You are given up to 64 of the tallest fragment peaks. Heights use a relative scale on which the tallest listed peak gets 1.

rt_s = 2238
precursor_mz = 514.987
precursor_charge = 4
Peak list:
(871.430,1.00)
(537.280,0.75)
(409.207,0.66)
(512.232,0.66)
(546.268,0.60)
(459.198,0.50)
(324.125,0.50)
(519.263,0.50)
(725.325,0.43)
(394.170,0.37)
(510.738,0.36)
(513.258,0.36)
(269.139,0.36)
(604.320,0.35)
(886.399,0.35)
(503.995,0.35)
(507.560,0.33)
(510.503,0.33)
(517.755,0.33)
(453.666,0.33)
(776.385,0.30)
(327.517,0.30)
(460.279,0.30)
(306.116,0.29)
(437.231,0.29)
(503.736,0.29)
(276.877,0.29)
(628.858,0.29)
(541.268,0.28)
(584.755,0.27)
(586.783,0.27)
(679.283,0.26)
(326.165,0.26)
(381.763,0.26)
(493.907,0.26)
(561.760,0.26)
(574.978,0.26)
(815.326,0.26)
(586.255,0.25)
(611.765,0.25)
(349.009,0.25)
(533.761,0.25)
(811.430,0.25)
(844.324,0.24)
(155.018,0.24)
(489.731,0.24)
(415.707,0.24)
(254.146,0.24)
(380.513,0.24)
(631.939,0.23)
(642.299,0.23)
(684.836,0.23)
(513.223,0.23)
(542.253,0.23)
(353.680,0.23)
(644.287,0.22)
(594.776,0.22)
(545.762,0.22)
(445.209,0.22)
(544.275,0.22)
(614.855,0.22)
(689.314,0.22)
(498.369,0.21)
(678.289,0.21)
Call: [Carbamidomethyl]-HLQTYGEHYPLDHFDK
Probability correct: 0.35
Runners-up: none of these, 0.65
Measured neutral mass: 2055.919 Da
Marked peaks: 269.139 = b4++, 409.207 = y3, 507.560 = y12+++, 510.738 = p-NH3++++, 512.232 = b8++, 517.755 = y8++, 519.263 = b4-H2O, 537.280 = b4, 546.268 = y4, 584.755 = b9-H2O++, 642.299 = b10++, 725.325 = PLDHFD internal, 871.430 = y7, 886.399 = b7

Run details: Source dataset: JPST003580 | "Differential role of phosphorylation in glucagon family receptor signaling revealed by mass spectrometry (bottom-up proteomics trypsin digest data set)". Sample: Homo sapiens. FreeStyle 293-F lysates; anti-FLAG (or streptavidin) enrichment on AssayMap Bravo; reduction, alkylation, trypsin/Lys-C digest; nanoElute C18 80 min gradient on timsTOF Pro, DDA-PASEF and DIA-PASEF; Mascot search and Skyline quantification. Experimental condition: strain: FreeStyle 293-F; material: cells; treatment: glucagon (1-29); dose: 1 µM; time: 10 min. Enzyme used for proteolysis: trypsin.